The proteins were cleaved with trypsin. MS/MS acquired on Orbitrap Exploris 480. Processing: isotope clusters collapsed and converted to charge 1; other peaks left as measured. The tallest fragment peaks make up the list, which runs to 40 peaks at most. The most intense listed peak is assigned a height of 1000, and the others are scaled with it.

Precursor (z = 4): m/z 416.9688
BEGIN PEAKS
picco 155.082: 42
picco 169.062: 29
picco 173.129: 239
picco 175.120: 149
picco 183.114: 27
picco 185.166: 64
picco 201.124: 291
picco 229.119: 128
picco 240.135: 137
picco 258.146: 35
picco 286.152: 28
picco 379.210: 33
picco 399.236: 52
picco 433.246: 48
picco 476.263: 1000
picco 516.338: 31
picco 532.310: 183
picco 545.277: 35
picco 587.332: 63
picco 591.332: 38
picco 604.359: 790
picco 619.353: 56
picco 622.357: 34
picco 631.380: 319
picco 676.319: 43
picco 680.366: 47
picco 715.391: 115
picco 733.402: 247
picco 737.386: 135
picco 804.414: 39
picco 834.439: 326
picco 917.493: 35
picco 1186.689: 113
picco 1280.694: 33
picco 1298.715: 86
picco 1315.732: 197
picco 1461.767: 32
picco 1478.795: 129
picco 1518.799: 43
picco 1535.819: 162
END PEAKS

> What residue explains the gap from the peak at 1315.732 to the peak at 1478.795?
The residue mass of tyrosine (Y) is 163.063, which matches the gap of 163.063.

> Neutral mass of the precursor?
M = (m/z − 1.00728) × 4 = 1663.846 Da.

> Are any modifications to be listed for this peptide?
None.

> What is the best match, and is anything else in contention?
1) EGYERLLKMQNQR, probability 0.99

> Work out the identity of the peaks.
b2-H2O+ (169.06); y1+ (175.12); y2-NH3+ (286.15); y4+ (545.28); y5+ (676.32); y6+ (804.41); y9+ (1186.69); y10-NH3+ (1298.72); y10+ (1315.73); y11-NH3+ (1461.77); y11+ (1478.80); y12-NH3+ (1518.80); y12+ (1535.82)